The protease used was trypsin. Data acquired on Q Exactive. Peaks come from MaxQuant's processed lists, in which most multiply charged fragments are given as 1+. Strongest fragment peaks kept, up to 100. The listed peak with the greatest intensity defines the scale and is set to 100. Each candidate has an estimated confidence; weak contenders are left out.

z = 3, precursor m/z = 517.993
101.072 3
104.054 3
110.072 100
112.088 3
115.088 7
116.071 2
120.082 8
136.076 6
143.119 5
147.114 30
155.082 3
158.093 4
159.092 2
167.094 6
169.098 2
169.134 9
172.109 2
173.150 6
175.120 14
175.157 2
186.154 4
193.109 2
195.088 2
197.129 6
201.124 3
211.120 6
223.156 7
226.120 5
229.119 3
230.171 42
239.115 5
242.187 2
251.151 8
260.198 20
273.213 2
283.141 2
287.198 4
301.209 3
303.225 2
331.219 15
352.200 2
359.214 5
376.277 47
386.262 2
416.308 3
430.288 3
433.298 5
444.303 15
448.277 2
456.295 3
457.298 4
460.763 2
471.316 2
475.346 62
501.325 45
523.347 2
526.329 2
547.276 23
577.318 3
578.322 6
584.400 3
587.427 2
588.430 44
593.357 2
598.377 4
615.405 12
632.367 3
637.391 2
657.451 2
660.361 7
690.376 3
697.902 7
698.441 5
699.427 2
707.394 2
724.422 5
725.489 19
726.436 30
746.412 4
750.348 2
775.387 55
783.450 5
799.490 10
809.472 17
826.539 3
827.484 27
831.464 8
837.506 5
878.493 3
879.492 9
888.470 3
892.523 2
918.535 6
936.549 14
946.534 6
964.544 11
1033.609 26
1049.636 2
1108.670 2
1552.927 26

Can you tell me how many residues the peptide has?
The peptide is 10 residues long.

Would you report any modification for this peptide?
Yes, the peptide is modified: a TMT 6/10/11-plex tag on the N-terminus and a TMT 6/10/11-plex tag on K10.

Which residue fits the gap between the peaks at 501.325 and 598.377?
Gap: 97.052 | Match: proline (P) | Residue mass: 97.053

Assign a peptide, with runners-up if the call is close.
(tmt)-TIGPQTHLVK(tmt)
How sure: almost certain
Not ruled out: -

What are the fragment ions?
imm H 110.07
y2 475.35
y1 376.28
b3 501.33
y3 588.43
intact tag 230.17
b5 726.44
b6 827.48
y4 725.49
b6-H2O 809.47
b2 444.30
b1 331.22
a7 936.55
b7 964.54
a6 799.49
int(HL) 251.15
int(HL-CO) 223.16
int(TH-CO) 211.12
b7-H2O 946.53
a5 698.44
int(TH) 239.12
int(PQ) 226.12
b4 598.38
a2 416.31
y5 826.54
int(GP) 155.08
imm Q 101.07
a1 303.23
y8 1108.67
int(GPQ) 283.14
int(THL) 352.20
y7²⁺ 526.33

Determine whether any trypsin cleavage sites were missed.
No missed sites.

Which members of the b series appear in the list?
b1, b2, b3, b4, b5, b6 and b7.

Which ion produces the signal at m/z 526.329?
m/z 526.329 = y7²⁺; the last 7 residues (PQTHLVK), charge 2+.

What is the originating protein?
Phospho-N-acetylmuramoyl-pentapeptide-transferase (mraY, Q0K6M1), residues 59 to 68.